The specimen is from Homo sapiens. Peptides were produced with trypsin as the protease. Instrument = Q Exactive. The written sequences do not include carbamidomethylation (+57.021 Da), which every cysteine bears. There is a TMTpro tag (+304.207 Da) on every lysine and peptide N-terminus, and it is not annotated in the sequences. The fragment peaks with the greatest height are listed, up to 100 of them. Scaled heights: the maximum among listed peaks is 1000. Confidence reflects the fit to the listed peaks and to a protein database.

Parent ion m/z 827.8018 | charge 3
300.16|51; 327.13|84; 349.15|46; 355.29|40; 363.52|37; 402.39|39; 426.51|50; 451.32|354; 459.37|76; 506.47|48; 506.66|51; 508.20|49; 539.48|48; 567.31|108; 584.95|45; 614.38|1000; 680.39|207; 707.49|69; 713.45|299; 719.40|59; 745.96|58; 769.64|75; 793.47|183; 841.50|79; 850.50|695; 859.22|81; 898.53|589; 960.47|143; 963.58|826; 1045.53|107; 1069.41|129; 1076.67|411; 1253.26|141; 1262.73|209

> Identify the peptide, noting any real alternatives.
{"FDIIGIIGEGTYGQVYK": "secure, 99%"}

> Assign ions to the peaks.
451.32 is y1 | 614.38 is y2 | 713.45 is y3 | 841.50 is y4 | 898.53 is y5 | 567.31 is b2 | 680.39 is b3 | 793.47 is b4 | 850.50 is b5 | 963.58 is b6 | 1076.67 is b7 | 1262.73 is b9 | 300.16 is internal-IGE | 349.15 is internal-YGQ

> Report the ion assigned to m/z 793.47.
The ion b4 accounts for m/z 793.47: the first 4 residues (FDII), charge 1+.